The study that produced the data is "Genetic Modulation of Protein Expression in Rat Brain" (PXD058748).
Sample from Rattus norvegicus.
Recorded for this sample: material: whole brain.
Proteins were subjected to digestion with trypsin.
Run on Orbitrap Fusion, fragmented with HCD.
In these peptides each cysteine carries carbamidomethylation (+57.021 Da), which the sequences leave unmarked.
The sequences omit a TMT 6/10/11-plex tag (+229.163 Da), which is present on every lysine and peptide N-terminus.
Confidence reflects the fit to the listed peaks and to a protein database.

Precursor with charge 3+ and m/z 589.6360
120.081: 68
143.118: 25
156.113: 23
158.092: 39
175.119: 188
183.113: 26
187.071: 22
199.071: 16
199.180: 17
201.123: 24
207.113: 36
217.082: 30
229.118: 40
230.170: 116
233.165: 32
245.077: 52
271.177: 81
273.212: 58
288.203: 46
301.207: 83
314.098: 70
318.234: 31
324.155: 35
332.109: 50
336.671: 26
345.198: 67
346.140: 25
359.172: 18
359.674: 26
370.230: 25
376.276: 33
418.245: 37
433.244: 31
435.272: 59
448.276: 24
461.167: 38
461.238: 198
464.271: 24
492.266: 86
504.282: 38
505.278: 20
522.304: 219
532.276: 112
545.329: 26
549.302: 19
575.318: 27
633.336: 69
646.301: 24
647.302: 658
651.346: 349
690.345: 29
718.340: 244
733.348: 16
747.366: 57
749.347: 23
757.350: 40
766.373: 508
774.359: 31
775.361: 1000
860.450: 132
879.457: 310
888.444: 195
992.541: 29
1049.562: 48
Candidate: ACADAGLLDESFLR (0.99)
Elemental formula: C73[13C]4H124N19[15N]O25S; Mass error: -0.6 ppm; Share of listed intensity explained: 88%; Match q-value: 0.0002; From protein: Ubiquitin conjugation factor E4 (Ube4b, A0A8I6GAW9); Precursor neutral mass: 1765.886 Da; Order not shown by the fragments: none
Peaks accounted for:
120.081: 68 imm(F)
143.118: 25 n/a
156.113: 23 n/a
158.092: 39 y1-NH3
175.119: 188 y1
183.113: 26 n/a
187.071: 22 AD internal
199.071: 16 ES-H2O internal
199.180: 17 n/a
201.123: 24 LD-CO internal
207.113: 36 n/a
217.082: 30 ES internal
229.118: 40 LD internal
230.170: 116 cleaved tag
233.165: 32 n/a
245.077: 52 DE internal
271.177: 81 y2-NH3
273.212: 58 a1
288.203: 46 y2
301.207: 83 b1
314.098: 70 DES-H2O internal
318.234: 31 n/a
324.155: 35 n/a
332.109: 50 DES internal
336.671: 26 n/a
345.198: 67 n/a
346.140: 25 n/a
359.172: 18 n/a
359.674: 26 n/a
370.230: 25 n/a
376.276: 33 n/a
418.245: 37 y3-NH3
433.244: 31 a2
435.272: 59 y3
448.276: 24 n/a
461.167: 38 n/a
461.238: 198 b2
464.271: 24 n/a
492.266: 86 n/a
504.282: 38 a3
505.278: 20 y4-NH3
522.304: 219 y4
532.276: 112 b3
545.329: 26 n/a
549.302: 19 n/a
575.318: 27 n/a
633.336: 69 y5-H2O
646.301: 24 n/a
647.302: 658 b4
651.346: 349 y5
690.345: 29 a5
718.340: 244 b5
733.348: 16 n/a
747.366: 57 a6
749.347: 23 y6-NH3
757.350: 40 b6-H2O
766.373: 508 y6
774.359: 31 n/a
775.361: 1000 b6
860.450: 132 a7
879.457: 310 y7
888.444: 195 b7
992.541: 29 y8
1049.562: 48 y9